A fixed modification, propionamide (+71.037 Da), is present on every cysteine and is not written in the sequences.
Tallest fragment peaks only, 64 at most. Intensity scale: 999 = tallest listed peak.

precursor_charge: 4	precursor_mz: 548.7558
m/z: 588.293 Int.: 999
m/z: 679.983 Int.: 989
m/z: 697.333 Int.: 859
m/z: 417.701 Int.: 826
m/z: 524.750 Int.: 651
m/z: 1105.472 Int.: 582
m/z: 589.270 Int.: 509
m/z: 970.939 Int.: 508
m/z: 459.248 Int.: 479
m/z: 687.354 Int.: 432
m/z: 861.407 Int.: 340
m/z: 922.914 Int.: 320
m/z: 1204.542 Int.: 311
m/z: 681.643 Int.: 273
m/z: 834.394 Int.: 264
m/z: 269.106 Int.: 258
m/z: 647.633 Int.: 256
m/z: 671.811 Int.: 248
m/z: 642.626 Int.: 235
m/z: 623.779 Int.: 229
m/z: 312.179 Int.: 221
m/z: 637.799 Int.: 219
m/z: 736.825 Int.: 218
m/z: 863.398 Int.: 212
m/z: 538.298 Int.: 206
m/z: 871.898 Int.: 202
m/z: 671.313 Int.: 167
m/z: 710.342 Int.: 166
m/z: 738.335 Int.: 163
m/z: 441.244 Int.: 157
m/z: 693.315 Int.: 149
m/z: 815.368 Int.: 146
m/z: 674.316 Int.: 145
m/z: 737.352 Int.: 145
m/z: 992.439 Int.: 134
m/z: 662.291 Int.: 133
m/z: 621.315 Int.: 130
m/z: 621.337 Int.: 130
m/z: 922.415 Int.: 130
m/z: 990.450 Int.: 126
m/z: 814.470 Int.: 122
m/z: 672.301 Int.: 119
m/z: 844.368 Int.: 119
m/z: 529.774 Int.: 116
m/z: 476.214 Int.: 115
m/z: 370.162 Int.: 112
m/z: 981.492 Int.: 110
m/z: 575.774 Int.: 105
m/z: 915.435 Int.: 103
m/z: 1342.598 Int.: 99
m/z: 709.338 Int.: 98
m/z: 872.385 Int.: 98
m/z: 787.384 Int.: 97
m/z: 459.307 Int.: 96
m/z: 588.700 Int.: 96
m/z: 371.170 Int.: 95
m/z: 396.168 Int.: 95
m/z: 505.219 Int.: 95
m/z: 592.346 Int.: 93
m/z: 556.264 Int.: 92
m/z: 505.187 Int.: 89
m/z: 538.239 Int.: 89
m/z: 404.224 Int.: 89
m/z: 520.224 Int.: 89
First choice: GPPPTNGVMHVDECVEFHR (firm)
Chemical formula: C94H142N28O29S2
Calculated monoisotopic mass: 2190.9939 Da
Matched intensity: 46%
Bond coverage: 14 of 18
Protein match: Cytoplasmic FMR1-interacting protein 2 (CYFIP2, Q96F07)
Protein positions: 1135-1153
Organism: Homo sapiens
Precursor neutral mass: 2190.994 Da
Order not shown by the fragments: G1-P2, N6-V8, H18-R19
Peak assignments: 588.293 y4; 679.983 y17³⁺; 1105.472 y8; 970.939 y16²⁺; 459.248 y3; 687.354 y5; 861.407 y6; 1204.542 y9; 834.394 b9-NH3; 269.106 int. MH; 647.633 y16³⁺; 671.811 y10²⁺ 13C; 312.179 y2; 736.825 y11²⁺; 871.898 y14²⁺; 671.313 y10²⁺; 662.291 y10-H2O²⁺; 922.415 y15²⁺; 990.450 y7; 844.368 y6-NH3

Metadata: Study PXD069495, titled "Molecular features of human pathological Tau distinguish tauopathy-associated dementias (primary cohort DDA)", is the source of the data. Sample: Homo sapiens. Sample conditions: material: cerebral cortex; clinical group: chronic traumatic encephalopathy; extract: sarkosyl-insoluble fraction. Protease for the digest: trypsin. Instrument used: timsTOF Pro.